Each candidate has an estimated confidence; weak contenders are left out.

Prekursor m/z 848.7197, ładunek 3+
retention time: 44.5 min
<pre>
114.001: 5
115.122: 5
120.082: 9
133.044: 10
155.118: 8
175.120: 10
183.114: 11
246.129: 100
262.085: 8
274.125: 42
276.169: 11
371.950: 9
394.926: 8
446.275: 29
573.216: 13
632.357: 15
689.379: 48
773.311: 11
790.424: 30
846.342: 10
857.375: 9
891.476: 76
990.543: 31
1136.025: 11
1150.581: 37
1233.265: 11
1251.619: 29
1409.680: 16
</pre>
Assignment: C[+57.0215]LPSASDDFAAGTTC[+57.0215]VTTGWGLTR
Confidence: 99%
Modified residues: carbamidomethylation on C1 and carbamidomethylation on C15 | Elemental formula: C107H166N30O38S2 | Precursor mass error: -1.9 ppm | Cleavages seen: 13 of 23 | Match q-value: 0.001 | Measured neutral mass: 2543.137 Da | Specificity: one end was not made by the enzyme | Residues the ladder does not order: C1-L2, P3-D8, F9-A11, G12-T13, G21-L22
Fragment matches:
<pre>
114.001: 5 unassigned
115.122: 5 unassigned
120.082: 9 imm F
133.044: 10 a1
155.118: 8 unassigned
175.120: 10 y1
183.114: 11 unassigned
246.129: 100 a2
262.085: 8 internal TC[+57.0215]
274.125: 42 b2
276.169: 11 y2
371.950: 9 unassigned
394.926: 8 unassigned
446.275: 29 y4
573.216: 13 internal PSASDD
632.357: 15 y5
689.379: 48 y6
773.311: 11 unassigned
790.424: 30 y7
846.342: 10 b8
857.375: 9 unassigned
891.476: 76 y8
990.543: 31 y9
1136.025: 11 y22++
1150.581: 37 y10
1233.265: 11 unassigned
1251.619: 29 y11
1409.680: 16 y13
</pre>

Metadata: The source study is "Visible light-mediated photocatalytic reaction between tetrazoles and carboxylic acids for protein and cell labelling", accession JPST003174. Proteins were proteolysed with trypsin. Fragment ions were generated by HCD.